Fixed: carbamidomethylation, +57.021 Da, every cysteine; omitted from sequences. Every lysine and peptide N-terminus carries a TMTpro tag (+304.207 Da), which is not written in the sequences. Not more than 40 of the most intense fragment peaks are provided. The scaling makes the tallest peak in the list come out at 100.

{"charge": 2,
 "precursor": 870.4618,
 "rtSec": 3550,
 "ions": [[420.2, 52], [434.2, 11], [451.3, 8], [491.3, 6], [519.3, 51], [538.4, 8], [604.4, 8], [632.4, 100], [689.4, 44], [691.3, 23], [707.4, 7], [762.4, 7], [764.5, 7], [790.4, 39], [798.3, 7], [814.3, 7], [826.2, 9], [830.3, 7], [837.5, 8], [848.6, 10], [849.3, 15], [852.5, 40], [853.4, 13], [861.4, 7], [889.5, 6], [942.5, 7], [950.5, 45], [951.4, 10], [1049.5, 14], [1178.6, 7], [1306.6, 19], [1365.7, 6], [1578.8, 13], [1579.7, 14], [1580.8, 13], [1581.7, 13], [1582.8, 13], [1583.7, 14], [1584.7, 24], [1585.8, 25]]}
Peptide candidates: {"EQEVPTFTELSR": "confident"}
Calculated mass: 1738.9062 Da; Intensity explained: 27%; Bond coverage: 6 of 11; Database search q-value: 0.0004; Protein match: DNA/RNA-binding protein KIN17 (KIN, O60870); Precursor neutral mass: 1738.909 Da
Ions assigned: 950.5 = y8 | 790.4 = b4 | 691.3 = b3 | 1306.6 = y11 | 1049.5 = y9 | 853.4 = y7 | 434.2 = b1 | 951.4 = y8 13C | 861.4 = prec-H2O^2 | 1178.6 = y10 | 762.4 = a4 | 1365.7 = b9

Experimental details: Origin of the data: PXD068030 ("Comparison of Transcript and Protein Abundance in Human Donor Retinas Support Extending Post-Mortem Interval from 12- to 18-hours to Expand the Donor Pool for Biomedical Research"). The sample was prepared from Homo sapiens. Conditions of this sample: material: retina (macular punch inferior to fovea); mixed in multiplex: post-mortem interval 12 h and 18 h, 7 donors; fraction: high pH fraction 20% acetonitrile. Digest: trypsin. Acquired on Orbitrap Eclipse with CID. Fragment m/z values are accurate only to about 0.5.